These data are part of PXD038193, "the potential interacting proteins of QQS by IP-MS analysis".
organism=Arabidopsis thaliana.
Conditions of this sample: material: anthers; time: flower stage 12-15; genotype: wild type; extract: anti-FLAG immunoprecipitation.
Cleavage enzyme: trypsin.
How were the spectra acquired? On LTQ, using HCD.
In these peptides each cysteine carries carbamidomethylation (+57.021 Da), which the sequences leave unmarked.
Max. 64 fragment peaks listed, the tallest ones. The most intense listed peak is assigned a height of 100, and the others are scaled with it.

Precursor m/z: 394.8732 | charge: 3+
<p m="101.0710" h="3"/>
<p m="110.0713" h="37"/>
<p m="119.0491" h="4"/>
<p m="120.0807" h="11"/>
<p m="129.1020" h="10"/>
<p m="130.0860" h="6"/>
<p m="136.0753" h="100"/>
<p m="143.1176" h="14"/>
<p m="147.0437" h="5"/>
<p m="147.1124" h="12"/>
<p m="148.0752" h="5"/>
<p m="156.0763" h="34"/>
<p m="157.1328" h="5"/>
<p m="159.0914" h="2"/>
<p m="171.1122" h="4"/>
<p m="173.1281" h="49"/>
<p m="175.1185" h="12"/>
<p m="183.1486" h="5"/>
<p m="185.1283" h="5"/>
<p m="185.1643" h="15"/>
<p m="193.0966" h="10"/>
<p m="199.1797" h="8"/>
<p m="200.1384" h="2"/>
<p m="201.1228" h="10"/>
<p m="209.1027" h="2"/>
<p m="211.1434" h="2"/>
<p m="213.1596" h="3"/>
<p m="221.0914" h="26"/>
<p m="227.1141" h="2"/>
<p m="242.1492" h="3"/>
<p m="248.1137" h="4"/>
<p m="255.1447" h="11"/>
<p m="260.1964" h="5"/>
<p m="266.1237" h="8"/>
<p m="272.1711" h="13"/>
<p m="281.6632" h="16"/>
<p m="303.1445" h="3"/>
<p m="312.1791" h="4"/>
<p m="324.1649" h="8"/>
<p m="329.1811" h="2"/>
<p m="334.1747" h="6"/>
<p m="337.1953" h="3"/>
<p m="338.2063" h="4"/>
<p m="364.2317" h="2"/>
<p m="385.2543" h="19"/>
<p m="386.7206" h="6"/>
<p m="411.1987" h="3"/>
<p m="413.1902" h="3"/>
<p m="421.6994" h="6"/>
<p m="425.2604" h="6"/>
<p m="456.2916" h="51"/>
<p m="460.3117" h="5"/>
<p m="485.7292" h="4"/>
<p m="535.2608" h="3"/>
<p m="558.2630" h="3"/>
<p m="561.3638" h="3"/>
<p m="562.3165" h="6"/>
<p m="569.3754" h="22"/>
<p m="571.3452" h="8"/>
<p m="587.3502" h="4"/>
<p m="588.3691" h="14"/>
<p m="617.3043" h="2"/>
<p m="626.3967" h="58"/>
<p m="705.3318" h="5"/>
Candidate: IVGAHFFSPAH, very strong, 99%
Modified residues: none | Precursor mass error: -0.3 ppm | Cleavages seen: 9 of 10 | Peptide ends: one end was not made by the enzyme
Peaks accounted for: y1+ 156.0763, y2+ 227.1141, y3+ 324.1649, y4+ 411.1987, y5+ 558.2630, y6+ 705.3318, y7++ 421.6994, y9++ 485.7292, y10++ 535.2608, b2+ 213.1596, y2-H2O+ 209.1027, a2+ 185.1643, immonium H 110.0713, immonium F 120.0807